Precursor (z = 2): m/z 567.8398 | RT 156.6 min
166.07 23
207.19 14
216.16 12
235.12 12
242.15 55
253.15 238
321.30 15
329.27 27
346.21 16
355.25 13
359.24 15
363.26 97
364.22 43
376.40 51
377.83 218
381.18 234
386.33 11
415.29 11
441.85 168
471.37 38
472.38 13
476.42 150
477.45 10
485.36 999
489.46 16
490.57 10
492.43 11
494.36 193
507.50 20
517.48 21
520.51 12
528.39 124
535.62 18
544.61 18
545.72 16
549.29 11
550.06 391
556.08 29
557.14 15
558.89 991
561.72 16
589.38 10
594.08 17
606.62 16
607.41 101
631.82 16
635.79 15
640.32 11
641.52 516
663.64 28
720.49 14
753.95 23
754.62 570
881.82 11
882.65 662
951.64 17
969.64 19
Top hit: [+229.1629]-NAIIIQSF
Confidence: 0.99
Mods: a TMT 6/10/11-plex tag on the N-terminus
Mass error: +0.3 ppm
Bonds covered: 5 of 7
Protein's organism: Homo sapiens
Measured neutral mass: 1133.665 Da
Cleavage: one end was not made by the enzyme
Residues the ladder does not order: N1-I3
Peak labels: 558.89 is parent-18^2; 882.65 is b6; 754.62 is b5; 641.52 is b4; 253.15 is y2; 381.18 is y3; 494.36 is y4; 528.39 is b3; 607.41 is y5; 363.26 is y3-18; 166.07 is y1

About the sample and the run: The origin of the sample is Homo sapiens. Sample details: run type: fraction series; strain: Jurkat; material: cells; health: T-cell acute lymphoblastic leukemia cell line; time: 4 hours; tmt channels: vehicle (DMSO) x3, ALV1 1 µM, ALV2 1 µM; fraction: 23. The proteins were cleaved with trypsin. The instrument was Orbitrap Fusion Lumos, and the fragmentation method was CID. MS2 resolution: low (0.5 m/z tolerance).